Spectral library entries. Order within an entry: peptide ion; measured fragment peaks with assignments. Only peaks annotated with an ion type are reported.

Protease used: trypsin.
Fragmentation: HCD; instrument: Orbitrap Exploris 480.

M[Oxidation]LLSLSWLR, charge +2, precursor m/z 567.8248
#1 761.437 : 999 y6
#2 874.524 : 911 y7
#3 233.134 : 718 a2
#4 374.215 : 381 b3
#5 261.128 : 235 b2
#6 561.318 : 197 y4
#7 175.120 : 187 y1
#8 987.601 : 178 y8
Est. probability: 0.99

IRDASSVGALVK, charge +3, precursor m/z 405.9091
#1 487.326 : 999 y5
#2 630.323 : 745 b6
#3 612.313 : 549 b6-18
#4 242.151 : 372 GAL internal
#5 129.103 : 319 y1-18
#6 246.183 : 235 y2
#7 147.114 : 228 y1
#8 525.280 : 197 b5-18
#9 586.396 : 164 y6
#10 456.259 : 160 b4
#11 543.292 : 159 b5
#12 359.267 : 118 y3
#13 130.087 : 85 y1-17
#14 341.220 : 84 VGAL internal
#15 430.306 : 81 y4
#16 385.223 : 79 b3
Est. probability: 0.99

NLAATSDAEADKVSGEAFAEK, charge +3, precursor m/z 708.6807
#1 200.140 : 999 a2
#2 948.950 : 954 y19^2
#3 228.135 : 573 b2
#4 913.433 : 555 y18^2
#5 877.915 : 321 y17^2
#6 129.103 : 270 y1-18
#7 299.173 : 270 b3
#8 838.399 : 225 y8
#9 827.389 : 210 y16^2
#10 102.056 : 140 Imm-E
#11 726.360 : 135 y14^2
#12 147.114 : 132 y1
#13 937.474 : 122 y9
#14 1251.634 : 111 y12
#15 939.947 : 107 y19-18^2
#16 1180.600 : 98 y11
#17 1065.563 : 89 y10
#18 347.195 : 80 y3
#19 565.298 : 77 y5
#20 783.874 : 74 y15^2
Est. probability: 0.99